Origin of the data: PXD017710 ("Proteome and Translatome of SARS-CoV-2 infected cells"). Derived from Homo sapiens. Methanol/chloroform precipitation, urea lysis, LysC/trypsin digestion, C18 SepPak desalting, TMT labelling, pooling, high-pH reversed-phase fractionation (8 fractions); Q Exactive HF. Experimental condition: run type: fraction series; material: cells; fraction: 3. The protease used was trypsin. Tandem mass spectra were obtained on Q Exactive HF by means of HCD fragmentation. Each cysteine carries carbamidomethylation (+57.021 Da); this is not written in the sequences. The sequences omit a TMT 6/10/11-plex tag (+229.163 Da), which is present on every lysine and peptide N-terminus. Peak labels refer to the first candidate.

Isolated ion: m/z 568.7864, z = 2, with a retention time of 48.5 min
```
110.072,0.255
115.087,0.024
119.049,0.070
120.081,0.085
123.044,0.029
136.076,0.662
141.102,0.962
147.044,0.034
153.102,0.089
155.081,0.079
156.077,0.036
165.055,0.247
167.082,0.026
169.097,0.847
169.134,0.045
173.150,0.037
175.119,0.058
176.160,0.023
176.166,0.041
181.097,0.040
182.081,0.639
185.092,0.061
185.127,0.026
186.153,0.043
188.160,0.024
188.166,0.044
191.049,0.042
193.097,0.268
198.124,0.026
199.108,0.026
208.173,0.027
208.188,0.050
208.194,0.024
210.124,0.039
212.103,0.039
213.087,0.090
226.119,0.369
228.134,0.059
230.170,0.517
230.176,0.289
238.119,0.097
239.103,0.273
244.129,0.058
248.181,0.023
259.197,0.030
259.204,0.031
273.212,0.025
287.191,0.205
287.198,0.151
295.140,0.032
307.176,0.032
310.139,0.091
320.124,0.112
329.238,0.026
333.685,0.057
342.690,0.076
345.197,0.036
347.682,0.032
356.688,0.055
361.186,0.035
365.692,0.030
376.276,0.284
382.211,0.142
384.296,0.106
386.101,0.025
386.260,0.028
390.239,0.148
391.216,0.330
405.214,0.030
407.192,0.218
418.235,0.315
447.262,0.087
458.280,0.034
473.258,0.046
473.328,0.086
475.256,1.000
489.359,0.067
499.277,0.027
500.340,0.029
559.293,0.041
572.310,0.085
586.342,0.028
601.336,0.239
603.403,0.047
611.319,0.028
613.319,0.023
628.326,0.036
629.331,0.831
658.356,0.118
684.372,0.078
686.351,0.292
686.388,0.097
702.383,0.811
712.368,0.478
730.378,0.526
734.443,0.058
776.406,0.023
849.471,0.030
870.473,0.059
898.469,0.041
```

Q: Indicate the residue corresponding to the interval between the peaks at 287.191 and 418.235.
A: The difference is 131.044, which corresponds to methionine (M), residue mass 131.040.

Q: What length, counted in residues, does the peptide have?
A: 10 amino acid residues.

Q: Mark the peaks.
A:
182.081: y1
239.103: y2
310.139: y3
407.192: y4
287.191: b1
418.235: b2
475.256: b3
572.310: b4
629.331: b5
730.378: b6
898.469: b8
611.319: b5-H2O
712.368: b6-H2O
259.197: a1
390.239: a2
447.262: a3
601.336: a5
702.383: a6
870.473: a8
212.103: GPG internal
226.119: PAG internal
136.076: imm Y
230.170: whole tag

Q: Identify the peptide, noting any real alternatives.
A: GMGPGTPAGY
Assignment confidence: high

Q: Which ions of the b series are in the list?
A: b1, b2, b3, b4, b5, b6 and b8.

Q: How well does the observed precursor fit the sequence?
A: The m/z calculates to 568.7840, so the error is +4.2 ppm.

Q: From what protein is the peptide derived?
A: Splicing factor, proline- and glutamine-rich (SFPQ, P23246), residues 682 to 691.